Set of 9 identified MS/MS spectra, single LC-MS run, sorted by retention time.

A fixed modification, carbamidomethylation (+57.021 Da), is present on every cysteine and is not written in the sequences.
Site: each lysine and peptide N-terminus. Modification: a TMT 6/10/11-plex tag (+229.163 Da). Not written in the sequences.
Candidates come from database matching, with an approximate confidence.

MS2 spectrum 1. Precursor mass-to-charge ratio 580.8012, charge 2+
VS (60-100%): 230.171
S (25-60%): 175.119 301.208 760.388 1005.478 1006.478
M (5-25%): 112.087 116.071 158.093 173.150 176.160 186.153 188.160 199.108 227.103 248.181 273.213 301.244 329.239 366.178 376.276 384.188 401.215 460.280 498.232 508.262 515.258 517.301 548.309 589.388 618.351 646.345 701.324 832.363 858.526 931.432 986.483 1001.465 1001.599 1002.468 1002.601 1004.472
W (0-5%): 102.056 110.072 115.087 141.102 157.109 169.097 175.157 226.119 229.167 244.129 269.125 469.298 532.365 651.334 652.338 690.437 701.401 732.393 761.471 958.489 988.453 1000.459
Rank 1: VMGENPER
Confidence in the match: 0.99
Molecular formula: C45[13C]4H82N13[15N]O16S
What each peak is:
175.119,y1
401.215,y3
515.258,y4
701.324,y6
832.363,y7
329.239,b1
460.280,b2
517.301,b3
646.345,b4
760.388,b5
986.483,b7
157.109,y1-18
158.093,y1-17
384.188,y3-17
498.232,y4-17
301.244,a1
618.351,a4
732.393,a5
958.489,a7
102.056,Imm-E
112.087,Imm-R-17
230.171,intact tag

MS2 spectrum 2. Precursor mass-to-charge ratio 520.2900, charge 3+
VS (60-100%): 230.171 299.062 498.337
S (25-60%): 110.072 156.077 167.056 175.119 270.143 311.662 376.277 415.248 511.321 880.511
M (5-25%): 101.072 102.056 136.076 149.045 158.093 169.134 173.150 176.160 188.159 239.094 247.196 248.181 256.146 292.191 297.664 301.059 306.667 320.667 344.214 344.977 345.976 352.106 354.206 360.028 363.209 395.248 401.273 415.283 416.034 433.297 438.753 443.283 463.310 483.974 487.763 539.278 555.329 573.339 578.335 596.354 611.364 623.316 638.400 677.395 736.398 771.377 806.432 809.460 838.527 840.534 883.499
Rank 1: DGHTIEVDSK
Confidence in the match: 0.99
Molecular formula: C61[13C]8H113N15[15N]2O23
What each peak is:
376.277,y1
463.310,y2
578.335,y3
539.278,b3
270.143,b3(2+)
320.667,b4(2+)
311.662,b4-18(2+)
102.056,Imm-E
110.072,Imm-H
230.171,intact tag

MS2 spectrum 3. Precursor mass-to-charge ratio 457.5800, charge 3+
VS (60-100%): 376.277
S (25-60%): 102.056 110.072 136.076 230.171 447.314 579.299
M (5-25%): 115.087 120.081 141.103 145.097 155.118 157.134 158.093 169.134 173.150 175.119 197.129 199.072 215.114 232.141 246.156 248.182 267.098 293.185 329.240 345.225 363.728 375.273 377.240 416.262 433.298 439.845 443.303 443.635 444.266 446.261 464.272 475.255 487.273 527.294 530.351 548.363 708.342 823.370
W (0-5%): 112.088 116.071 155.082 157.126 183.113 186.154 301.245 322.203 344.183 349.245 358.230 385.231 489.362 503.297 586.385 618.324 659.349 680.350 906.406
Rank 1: FSDEDTAK
Confidence in the match: 0.99
Molecular formula: C54[13C]8H97N11[15N]2O21
What each peak is:
376.277,y1
447.314,y2
548.363,y3
377.240,b1
464.272,b2
579.299,b3
708.342,b4
823.370,b5
530.351,y3-18
446.261,b2-18
906.406,b6-18
349.245,a1
680.350,a4
102.056,Imm-E
120.081,Imm-F
230.171,intact tag

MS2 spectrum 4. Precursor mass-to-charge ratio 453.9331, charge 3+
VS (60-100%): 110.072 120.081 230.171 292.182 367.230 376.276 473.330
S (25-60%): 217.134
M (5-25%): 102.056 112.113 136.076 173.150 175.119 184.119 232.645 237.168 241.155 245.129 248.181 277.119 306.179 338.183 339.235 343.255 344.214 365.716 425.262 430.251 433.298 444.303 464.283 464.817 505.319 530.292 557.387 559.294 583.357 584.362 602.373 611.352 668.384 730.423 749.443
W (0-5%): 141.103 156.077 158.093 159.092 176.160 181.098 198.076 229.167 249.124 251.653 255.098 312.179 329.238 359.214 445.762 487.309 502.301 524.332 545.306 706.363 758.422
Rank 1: HPFFEPK
Confidence in the match: 0.99
Molecular formula: C61[13C]8H100N12[15N]2O14
What each peak is:
376.276,y1
473.330,y2
237.168,y2(2+)
602.373,y3
749.443,y4
367.230,b1
184.119,b1(2+)
464.283,b2
232.645,b2(2+)
611.352,b3
306.179,b3(2+)
758.422,b4
584.362,y3-18
339.235,a1
583.357,a3
730.423,a4
217.134,int PF-28
245.129,int PF
249.124,int FE-28
277.119,int FE
102.056,Imm-E
110.072,Imm-H
120.081,Imm-F
230.171,intact tag

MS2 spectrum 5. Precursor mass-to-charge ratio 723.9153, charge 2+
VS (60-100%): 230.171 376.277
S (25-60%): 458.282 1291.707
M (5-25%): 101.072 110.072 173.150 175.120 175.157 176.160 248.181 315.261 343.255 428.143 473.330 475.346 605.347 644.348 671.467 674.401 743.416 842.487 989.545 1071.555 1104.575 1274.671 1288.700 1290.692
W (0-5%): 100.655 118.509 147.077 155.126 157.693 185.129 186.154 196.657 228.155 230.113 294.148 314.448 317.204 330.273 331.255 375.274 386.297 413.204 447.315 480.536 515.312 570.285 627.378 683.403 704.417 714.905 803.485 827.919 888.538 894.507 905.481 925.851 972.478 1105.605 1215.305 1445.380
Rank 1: IDGEVVNDK
Confidence in the match: 0.99
Molecular formula: C57[13C]8H109N13[15N]2O21
What each peak is:
376.277,y1
605.347,y3
704.417,y4
803.485,y5
989.545,y7
1104.575,y8
343.255,b1
458.282,b2
644.348,b4
743.416,b5
842.487,b6
1071.555,b8
315.261,a1
714.905,precursor-18(2+)
230.171,intact tag

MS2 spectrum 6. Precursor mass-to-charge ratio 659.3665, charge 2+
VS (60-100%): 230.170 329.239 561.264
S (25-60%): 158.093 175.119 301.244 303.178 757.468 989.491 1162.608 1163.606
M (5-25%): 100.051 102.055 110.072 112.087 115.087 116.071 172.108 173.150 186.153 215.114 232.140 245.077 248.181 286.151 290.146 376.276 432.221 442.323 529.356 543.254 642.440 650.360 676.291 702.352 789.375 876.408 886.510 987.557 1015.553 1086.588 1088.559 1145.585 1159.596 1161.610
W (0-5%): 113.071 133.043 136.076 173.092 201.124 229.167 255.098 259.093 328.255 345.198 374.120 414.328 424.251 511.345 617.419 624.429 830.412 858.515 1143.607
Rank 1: VLSIDEEAGR
Confidence in the match: 0.99
Molecular formula: C53[13C]4H97N14[15N]O20
What each peak is:
175.119,y1
232.140,y2
303.178,y3
432.221,y4
561.264,y5
676.291,y6
789.375,y7
876.408,y8
989.491,y9
329.239,b1
442.323,b2
529.356,b3
642.440,b4
757.468,b5
886.510,b6
1015.553,b7
1086.588,b8
1143.607,b9
158.093,y1-17
215.114,y2-17
286.151,y3-17
543.254,y5-18
511.345,b3-18
624.429,b4-18
301.244,a1
414.328,a2
858.515,a6
987.557,a7
650.360,precursor-18(2+)
201.124,int LS
245.077,int DE
259.093,int EE
374.120,int DEE
102.055,Imm-E
112.087,Imm-R-17
230.170,intact tag

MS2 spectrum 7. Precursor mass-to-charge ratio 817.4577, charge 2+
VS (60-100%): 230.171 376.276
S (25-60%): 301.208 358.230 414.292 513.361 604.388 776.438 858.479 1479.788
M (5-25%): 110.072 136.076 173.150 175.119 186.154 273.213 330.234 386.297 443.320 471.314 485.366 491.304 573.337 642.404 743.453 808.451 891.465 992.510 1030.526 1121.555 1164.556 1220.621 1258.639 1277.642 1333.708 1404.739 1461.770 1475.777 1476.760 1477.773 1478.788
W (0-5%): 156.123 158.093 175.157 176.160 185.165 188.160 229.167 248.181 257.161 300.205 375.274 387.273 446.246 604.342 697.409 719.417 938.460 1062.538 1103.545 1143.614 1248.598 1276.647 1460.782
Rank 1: ALVETDGDLDK
Confidence in the match: 0.99
Molecular formula: C65[13C]8H122N14[15N]2O25
What each peak is:
376.276,y1
491.304,y2
604.388,y3
719.417,y4
776.438,y5
891.465,y6
992.510,y7
1121.555,y8
1220.621,y9
1333.708,y10
301.208,b1
414.292,b2
513.361,b3
642.404,b4
743.453,b5
858.479,b6
1030.526,b8
1143.614,b9
1258.639,b10
1103.545,y8-18
273.213,a1
386.297,a2
485.366,a3
808.451,precursor-18(2+)
230.171,intact tag
Probably co-isolated: QLPEYSDGEIVR, 2+, precursor 817.93. Ions: y1 175.119, y3 387.273, b2 471.314, y5 573.337, b4 697.409, y8 938.460, b7 1062.538, y10 1164.556, b9 1248.598, y11 1277.642

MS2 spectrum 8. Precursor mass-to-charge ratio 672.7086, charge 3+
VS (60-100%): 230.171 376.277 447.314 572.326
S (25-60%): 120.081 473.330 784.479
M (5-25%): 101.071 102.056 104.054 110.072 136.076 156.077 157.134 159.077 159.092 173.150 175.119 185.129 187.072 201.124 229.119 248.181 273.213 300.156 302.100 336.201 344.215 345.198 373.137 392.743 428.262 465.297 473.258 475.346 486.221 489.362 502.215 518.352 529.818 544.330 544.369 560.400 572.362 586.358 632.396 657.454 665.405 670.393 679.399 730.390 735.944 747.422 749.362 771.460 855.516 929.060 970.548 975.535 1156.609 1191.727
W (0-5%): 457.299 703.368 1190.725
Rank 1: DAGVVLADADLDNAAK
Confidence in the match: 0.99
Molecular formula: C81[13C]8H148N20[15N]2O30
What each peak is:
376.277,y1
447.314,y2
518.352,y3
632.396,y4
747.422,y5
975.535,y7
345.198,b1
473.258,b3
572.326,b4
784.479,b6
855.516,b7
970.548,b8
1156.609,b10
730.390,y5-17
544.330,a4
300.156,int LAD
302.100,int DAD
373.137,int ADAD
230.171,intact tag

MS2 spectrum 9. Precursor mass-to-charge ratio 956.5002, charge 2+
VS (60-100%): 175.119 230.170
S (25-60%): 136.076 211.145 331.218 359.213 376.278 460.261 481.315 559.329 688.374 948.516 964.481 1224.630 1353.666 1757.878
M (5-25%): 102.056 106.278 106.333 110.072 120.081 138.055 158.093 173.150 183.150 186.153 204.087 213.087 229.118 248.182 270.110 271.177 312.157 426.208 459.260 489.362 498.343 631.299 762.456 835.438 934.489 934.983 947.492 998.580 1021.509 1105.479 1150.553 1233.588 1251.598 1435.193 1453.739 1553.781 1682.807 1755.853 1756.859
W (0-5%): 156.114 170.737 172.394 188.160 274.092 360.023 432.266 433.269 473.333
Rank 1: ETVEFEGETYPLIR
Confidence in the match: 0.99
Molecular formula: C84[13C]4H135N18[15N]O28
What each peak is:
175.119,y1
498.343,y4
762.456,y6
948.516,y8
1224.630,y10
1353.666,y11
1553.781,y13
359.213,b1
460.261,b2
559.329,b3
688.374,b4
835.438,b5
964.481,b6
1021.509,b7
1150.553,b8
1251.598,b9
158.093,y1-17
271.177,y2-17
481.315,y4-17
1233.588,b9-18
331.218,a1
432.266,a2
947.492,precursor-18(2+)
183.150,int PL-28
211.145,int PL
229.118,int VE
102.056,Imm-E
120.081,Imm-F
136.076,Imm-Y
230.170,intact tag

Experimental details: The digesting enzyme was trypsin. Measured on Q Exactive (HCD).